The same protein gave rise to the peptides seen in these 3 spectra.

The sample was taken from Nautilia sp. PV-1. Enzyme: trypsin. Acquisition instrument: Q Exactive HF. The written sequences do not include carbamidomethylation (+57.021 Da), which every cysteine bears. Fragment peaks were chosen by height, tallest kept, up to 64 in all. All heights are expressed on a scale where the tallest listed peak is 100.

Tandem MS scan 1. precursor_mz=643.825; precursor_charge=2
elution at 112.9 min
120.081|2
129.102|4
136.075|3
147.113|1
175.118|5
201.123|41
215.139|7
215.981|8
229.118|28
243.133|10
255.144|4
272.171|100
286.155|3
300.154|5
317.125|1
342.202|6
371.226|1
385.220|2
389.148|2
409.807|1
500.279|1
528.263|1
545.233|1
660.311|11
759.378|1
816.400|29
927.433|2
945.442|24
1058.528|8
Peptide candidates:
1. DIIEGVCLDPR [0.99]
Ions assigned:
- 272.17: y2
- 201.12: a2
- 816.40: y7
- 229.12: b2
- 945.44: y8
- 660.31: y5
- 243.13: int. IE
- 1058.53: y9
- 215.14: int. IE-28
- 342.20: b3
- 175.12: y1
- 300.15: int. IEG
- 255.14: y2-17
- 389.15: int. CLD
- 927.43: y8-18
- 759.38: y6
- 500.28: y4
- 528.26: b5
- 317.13: int. GVC

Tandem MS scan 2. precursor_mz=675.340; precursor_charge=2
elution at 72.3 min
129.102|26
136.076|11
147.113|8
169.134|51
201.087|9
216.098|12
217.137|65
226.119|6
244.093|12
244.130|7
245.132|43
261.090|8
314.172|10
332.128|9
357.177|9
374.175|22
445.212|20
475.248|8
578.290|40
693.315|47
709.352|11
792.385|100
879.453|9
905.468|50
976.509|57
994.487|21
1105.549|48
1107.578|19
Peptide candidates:
1. LMEAIVDSNTTR [0.99]
Ions assigned:
- 792.39: y7
- 217.14: a2
- 976.51: y9
- 905.47: y8
- 1105.55: y10
- 693.32: y6
- 245.13: b2
- 578.29: y5
- 374.18: b3
- 445.21: b4
- 216.10: int. NT
- 314.17: int. EAI
- 201.09: int. EA
- 332.13: int. MEA
- 261.09: int. ME
Probable co-eluting peptide: NELDAVAYQAEK, 2+, precursor 675.83. Ions: y1 147.11, b2 244.09, b3 357.18, y4 475.25, y6 709.35, y8 879.45, y9 994.49

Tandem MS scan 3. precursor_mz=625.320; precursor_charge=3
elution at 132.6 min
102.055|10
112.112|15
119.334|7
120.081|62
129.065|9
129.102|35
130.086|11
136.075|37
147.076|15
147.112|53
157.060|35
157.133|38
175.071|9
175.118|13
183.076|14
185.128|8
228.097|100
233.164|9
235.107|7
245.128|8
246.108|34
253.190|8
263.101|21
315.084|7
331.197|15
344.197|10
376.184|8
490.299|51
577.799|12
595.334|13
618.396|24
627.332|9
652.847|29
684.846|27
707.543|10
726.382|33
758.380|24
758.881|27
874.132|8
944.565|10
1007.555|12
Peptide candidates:
1. SSAIFDVM[+15.9949]EM[+15.9949]LKPFVK [0.99]
Ions assigned:
- 228.10: b3-18
- 120.08: immonium F
- 147.11: y1
- 490.30: y4
- 157.13: int. AI-28
- 157.06: b2-18
- 129.10: y1-18
- 246.11: b3
- 726.38: y12-64^2+
- 652.85: y11-64^2+
- 758.88: y12^2+ isotope
- 684.85: y11^2+
- 618.40: y5
- 758.38: y12^2+
- 263.10: int. FD
- 147.08: a2
- 595.33: y10-64^2+
- 1007.56: y8
- 577.80: y9^2+
- 130.09: y1-17
- 102.06: immonium E
- 344.20: int. PFV
- 627.33: y10^2+
- 175.07: b2
- 245.13: int. PF
- 376.18: int. IFD
- 185.13: int. AI
- 235.11: int. FD-28

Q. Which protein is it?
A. UDP-glucose 6-dehydrogenase (NAMH_1674, B9L6R6, Nautilia profundicola).

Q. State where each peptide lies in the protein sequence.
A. DIIEGVCLDPR (42-52), LMEAIVDSNTTR (89-100), SSAIFDVMEMLKPFVK (140-155).

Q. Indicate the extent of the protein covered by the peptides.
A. 18% of the sequence (39 out of 212 residues).